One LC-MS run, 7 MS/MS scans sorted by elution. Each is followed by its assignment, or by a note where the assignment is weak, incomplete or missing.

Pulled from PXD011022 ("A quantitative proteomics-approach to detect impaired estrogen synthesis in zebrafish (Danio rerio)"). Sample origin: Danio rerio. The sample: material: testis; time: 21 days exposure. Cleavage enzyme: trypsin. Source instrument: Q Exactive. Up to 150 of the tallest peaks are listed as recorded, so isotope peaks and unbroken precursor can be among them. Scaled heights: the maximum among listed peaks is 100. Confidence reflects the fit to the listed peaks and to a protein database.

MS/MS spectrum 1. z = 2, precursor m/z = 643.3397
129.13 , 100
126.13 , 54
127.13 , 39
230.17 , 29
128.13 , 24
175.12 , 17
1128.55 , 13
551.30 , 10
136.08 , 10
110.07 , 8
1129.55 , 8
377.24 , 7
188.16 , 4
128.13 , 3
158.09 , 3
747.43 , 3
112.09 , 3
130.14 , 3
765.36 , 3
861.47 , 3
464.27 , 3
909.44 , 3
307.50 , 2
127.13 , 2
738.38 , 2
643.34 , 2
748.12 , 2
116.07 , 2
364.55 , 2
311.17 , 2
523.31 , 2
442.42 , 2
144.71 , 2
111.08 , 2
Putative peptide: (tmt)-FSSPVNYSR
Conf.: 99%
Molecular formula: C55[13C]4H89N14[15N]O17
Share of listed intensity explained: 85%
Bonds covered: 6 of 8
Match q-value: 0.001
Precursor neutral mass: 1284.665 Da
Assignments: 112.09 (imm R-NH3), 126.13 (tag reporter), 127.13 (tag reporter), 127.13 (tag reporter), 128.13 (tag reporter), 128.13 (tag reporter), 129.13 (tag reporter), 130.14 (tag reporter), 136.08 (imm Y), 158.09 (y1-NH3), 175.12 (y1), 230.17 (whole tag), 311.17 (int. PVN), 377.24 (b1), 464.27 (b2), 523.31 (a3), 551.30 (b3), 747.43 (b5), 861.47 (b6), 909.44 (y8)

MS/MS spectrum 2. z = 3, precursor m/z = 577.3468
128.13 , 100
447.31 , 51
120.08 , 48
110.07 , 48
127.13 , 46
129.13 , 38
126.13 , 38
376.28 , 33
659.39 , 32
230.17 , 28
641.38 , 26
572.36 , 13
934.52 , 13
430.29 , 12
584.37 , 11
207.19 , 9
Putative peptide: (tmt)-LSAASFQIVHAK(tmt)
Conf.: 99%
Molecular formula: C74[13C]8H134N18[15N]2O20
Share of listed intensity explained: 98%
Bonds covered: 7 of 11
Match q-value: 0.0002
Precursor neutral mass: 1729.019 Da
Assignments: 110.07 (imm H), 120.08 (imm F), 126.13 (tag reporter), 127.13 (tag reporter), 128.13 (tag reporter), 129.13 (tag reporter), 230.17 (whole tag), 376.28 (y1), 430.29 (b2), 447.31 (y2), 572.36 (b4), 584.37 (y3), 641.38 (b5-H2O), 659.39 (b5), 934.52 (b7)

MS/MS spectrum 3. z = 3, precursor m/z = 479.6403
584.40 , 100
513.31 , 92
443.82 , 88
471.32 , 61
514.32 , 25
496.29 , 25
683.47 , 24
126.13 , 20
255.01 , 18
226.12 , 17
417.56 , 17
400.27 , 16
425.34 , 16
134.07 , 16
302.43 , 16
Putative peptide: (tmt)-LGAIVAAVPQIR
Conf.: 90%
Molecular formula: C63[13C]4H118N17[15N]O16
Share of listed intensity explained: 69%
Bonds covered: 5 of 11
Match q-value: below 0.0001
Precursor neutral mass: 1435.899 Da
Assignments: 126.13 (tag reporter), 226.12 (int. PQ), 400.27 (b2), 471.32 (b3), 496.29 (y4-NH3), 513.31 (y4), 514.32 (y4 isotope), 584.40 (b4), 683.47 (b5)

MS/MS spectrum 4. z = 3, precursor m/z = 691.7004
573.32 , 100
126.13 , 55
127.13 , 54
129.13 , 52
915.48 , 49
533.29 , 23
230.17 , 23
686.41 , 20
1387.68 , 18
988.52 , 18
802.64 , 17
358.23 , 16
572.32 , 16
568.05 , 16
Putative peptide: (tmt)-GATNINDAVLAGVDMINR
Conf.: 90%
Molecular formula: C84[13C]4H150N25[15N]O29S
Share of listed intensity explained: 86%
Bonds covered: 6 of 17
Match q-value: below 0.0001
Precursor neutral mass: 2072.079 Da
Assignments: 126.13 (tag reporter), 127.13 (tag reporter), 129.13 (tag reporter), 230.17 (whole tag), 358.23 (b2), 533.29 (y4), 573.32 (b4), 686.41 (b5), 915.48 (b7), 988.52 (y9)

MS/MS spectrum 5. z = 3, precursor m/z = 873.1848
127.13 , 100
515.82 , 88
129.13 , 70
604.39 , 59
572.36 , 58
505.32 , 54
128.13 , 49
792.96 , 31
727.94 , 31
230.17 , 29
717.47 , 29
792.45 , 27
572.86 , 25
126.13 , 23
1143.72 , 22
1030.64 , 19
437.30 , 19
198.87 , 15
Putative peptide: (tmt)-K(tmt)INSELPVDEVFAIVEK(tmt)
Conf.: 90%
Molecular formula: C112[13C]12H204N23[15N]3O34
Share of listed intensity explained: 95%
Bonds covered: 7 of 16
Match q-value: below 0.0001
Precursor neutral mass: 2616.533 Da
Assignments: 126.13 (tag reporter), 127.13 (tag reporter), 128.13 (tag reporter), 129.13 (tag reporter), 230.17 (whole tag), 505.32 (y2), 515.82 (b5++), 572.36 (b6++), 572.86 (b6++ isotope), 604.39 (y3), 717.47 (y4), 727.94 (b9++), 792.45 (b10++), 792.96 (b10++ isotope), 1030.64 (b5), 1143.72 (b6)

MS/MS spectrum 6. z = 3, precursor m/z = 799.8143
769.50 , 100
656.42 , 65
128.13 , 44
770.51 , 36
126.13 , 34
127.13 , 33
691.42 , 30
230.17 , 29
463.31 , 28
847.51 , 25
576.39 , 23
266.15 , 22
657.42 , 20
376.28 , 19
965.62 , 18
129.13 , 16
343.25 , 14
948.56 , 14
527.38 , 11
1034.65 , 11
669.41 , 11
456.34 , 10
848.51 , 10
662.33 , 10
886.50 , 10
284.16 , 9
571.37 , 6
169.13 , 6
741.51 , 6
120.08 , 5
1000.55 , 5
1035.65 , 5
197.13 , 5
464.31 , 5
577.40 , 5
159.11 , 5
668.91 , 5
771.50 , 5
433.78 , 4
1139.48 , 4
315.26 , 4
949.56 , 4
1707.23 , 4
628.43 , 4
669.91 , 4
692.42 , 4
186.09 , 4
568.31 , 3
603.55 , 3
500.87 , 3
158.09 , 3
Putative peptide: (tmt)-LLAELPVSVNALTGVDLSK(tmt)
Conf.: 99%
Molecular formula: C103[13C]8H191N23[15N]2O32
Share of listed intensity explained: 89%
Bonds covered: 12 of 18
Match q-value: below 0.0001
Precursor neutral mass: 2396.421 Da
Assignments: 126.13 (tag reporter), 127.13 (tag reporter), 128.13 (tag reporter), 129.13 (tag reporter), 158.09 (int. NA-CO), 169.13 (int. PV-CO), 186.09 (int. NA), 197.13 (int. PV), 230.17 (whole tag), 266.15 (int. PVS-H2O), 284.16 (int. PVS), 315.26 (a1), 343.25 (b1), 376.28 (y1), 456.34 (b2), 463.31 (y2), 464.31 (y2 isotope), 527.38 (b3), 568.31 (int. PVSVNA), 576.39 (y3), 577.40 (y3 isotope), 628.43 (a4), 656.42 (b4), 657.42 (b4 isotope), 691.42 (y4), 692.42 (y4 isotope), 741.51 (a5), 769.50 (b5), 770.51 (b5 isotope), 847.51 (y6), 848.51 (y6 isotope), 948.56 (y7), 949.56 (y7 isotope), 965.62 (b7), 1034.65 (b8-H2O), 1035.65 (b8-H2O isotope)
Probable second peptide in the scan: (tmt)-ILDVTDNIFSSMGDAGEMVR (3+), giving 571.37 (b3), 662.33 (y6), 886.50 (b6), 1000.55 (b7), 1139.48 (y11)

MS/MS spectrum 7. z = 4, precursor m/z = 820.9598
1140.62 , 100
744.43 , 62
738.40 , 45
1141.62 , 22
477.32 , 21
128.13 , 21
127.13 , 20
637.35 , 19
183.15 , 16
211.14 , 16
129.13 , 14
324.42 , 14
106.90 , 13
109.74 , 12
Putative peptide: (tmt)-LWTGGPIADILQQALLPIVDQATC(cam)TK(tmt)
Conf.: 60%
Next best: another sequence or form (40%)
Precursor neutral mass: 3279.810 Da
Assignments: 127.13 (tag reporter), 128.13 (tag reporter), 129.13 (tag reporter), 183.15 (int. PI-CO), 211.14 (int. PI), 477.32 (y2), 637.35 (y3), 738.40 (y4), 744.43 (b5), 1140.62 (b9), 1141.62 (b9 isotope)